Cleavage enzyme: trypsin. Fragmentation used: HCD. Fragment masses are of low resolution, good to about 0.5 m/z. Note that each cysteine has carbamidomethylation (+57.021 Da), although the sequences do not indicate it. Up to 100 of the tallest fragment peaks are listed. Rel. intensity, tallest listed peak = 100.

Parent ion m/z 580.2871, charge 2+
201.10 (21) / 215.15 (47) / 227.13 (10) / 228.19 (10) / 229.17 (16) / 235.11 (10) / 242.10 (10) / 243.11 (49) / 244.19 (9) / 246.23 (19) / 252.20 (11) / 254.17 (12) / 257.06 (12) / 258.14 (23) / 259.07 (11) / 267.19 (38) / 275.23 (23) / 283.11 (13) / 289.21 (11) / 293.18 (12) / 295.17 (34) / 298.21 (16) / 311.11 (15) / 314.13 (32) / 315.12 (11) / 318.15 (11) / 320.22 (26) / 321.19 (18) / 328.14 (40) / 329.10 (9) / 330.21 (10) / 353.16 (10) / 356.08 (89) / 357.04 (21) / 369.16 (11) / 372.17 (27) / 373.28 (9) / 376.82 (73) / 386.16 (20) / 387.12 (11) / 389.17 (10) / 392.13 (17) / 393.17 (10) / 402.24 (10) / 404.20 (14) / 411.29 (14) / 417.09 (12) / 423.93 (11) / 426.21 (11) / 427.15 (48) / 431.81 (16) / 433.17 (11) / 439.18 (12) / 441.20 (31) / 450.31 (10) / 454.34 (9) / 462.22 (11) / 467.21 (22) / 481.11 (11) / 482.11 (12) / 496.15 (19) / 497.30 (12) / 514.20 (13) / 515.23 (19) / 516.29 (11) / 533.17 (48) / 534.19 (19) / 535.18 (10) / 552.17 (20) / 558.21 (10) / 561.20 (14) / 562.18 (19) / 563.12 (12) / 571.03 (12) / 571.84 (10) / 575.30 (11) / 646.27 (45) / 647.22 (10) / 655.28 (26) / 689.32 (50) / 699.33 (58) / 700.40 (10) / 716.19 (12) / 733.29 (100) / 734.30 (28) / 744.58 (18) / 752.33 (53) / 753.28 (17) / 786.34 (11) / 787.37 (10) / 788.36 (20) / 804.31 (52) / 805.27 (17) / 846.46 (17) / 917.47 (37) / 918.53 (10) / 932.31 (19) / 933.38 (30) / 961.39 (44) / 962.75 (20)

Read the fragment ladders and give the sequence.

Since the precursor at m/z 580.2871 has charge 2+, its neutral mass is 1158.560 Da.

The y series is read from the C-terminus and starts from water plus a proton (19.018):
y2 275.23: +256.21 = a gap consistent with K/Q + K/Q
y3 404.20: +128.97 = E
y4 533.17: +128.97 = E
y5 646.27: +113.10 = L/I
y6 733.29: +87.02 = S
y7 804.31: +71.02 = A
y8 917.47: +113.16 = L/I
Delta (MH+ - last y): 242.10 = a mass that would fit E + L/I, or K/Q + N

b series from the N-terminal end, starting value H+ (1.007):
b2 243.11: +242.10 = a mass that would fit E + L/I, or K/Q + N
b3 356.08: +112.97 = L/I
b4 427.15: +71.07 = A
b5 514.20: +87.05 = S

From these steps alone: {242.10}LASLEE{256.21}. Each L may be isoleucine.

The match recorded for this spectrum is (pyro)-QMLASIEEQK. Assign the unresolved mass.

242.10 = (pyro)-QM (calculated 242.073)
256.21 = QK (calculated 256.154)
The peptide's calculated mass is 1158.559 Da.

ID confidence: 99%
Labelled peaks: 215.15 -> a2+, 243.11 -> b2+, 257.06 -> y2-H2O+, 275.23 -> y2+, 328.14 -> a3+, 356.08 -> b3+, 357.04 -> b3+ 13C, 386.16 -> y3-H2O+, 404.20 -> y3+, 427.15 -> b4+, 496.15 -> b5-H2O+, 514.20 -> b5+, 533.17 -> y4+, 534.19 -> y4+ 13C, 646.27 -> y5+, 647.22 -> y5+ 13C, 733.29 -> y6+, 734.30 -> y6+ 13C, 786.34 -> y7-H2O+, 804.31 -> y7+, 805.27 -> y7+ 13C, 917.47 -> y8+, 918.53 -> y8+ 13C